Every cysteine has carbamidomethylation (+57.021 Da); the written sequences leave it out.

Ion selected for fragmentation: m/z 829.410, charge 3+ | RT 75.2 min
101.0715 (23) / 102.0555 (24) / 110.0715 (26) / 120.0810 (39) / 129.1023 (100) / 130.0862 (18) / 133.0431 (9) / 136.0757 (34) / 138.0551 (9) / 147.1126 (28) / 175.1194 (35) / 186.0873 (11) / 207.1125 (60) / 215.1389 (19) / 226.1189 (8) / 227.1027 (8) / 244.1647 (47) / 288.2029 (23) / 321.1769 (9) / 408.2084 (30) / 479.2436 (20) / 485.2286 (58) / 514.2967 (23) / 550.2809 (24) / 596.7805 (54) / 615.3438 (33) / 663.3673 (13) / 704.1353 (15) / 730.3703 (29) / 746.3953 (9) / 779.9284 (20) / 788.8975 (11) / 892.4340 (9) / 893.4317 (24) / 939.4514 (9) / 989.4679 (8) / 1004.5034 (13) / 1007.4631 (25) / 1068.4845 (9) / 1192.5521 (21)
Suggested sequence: CPARPPPSGSQGLLEEM[Oxidation]LAASSSK
Match probability: 90%
Other candidates: -
PTMs: oxidation on M17
Chemical formula: C103H172N30O37S2
Neutral mass: 2485.208 Da
Order not shown by the fragments: C1-R4, P5-S10, Q11-G12, E16-M17
Matched peaks: Q immonium 101.07, E immonium 102.06, y1-H2O 129.10, y1-NH3 130.09, a1 133.04, y1 147.11, y3 321.18, y4 408.21, y5 479.24, b4 485.23, y6 550.28, b12(2+) 596.78, y7 663.37, y9 939.45, b10-H2O 989.47, b10 1007.46, y10 1068.48, b12 1192.55

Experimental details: The sample derives from Homo sapiens. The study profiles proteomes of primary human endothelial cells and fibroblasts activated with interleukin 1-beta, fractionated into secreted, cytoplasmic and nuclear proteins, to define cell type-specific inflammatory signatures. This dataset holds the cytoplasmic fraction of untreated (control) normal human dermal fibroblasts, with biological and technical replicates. Recorded for this sample: material: primary fibroblasts; treatment: untreated control; extract: cytoplasmic fraction; method: LC-MS/MS data-dependent, Q Exactive, label-free. Proteins were digested with trypsin. Fragmentation = HCD.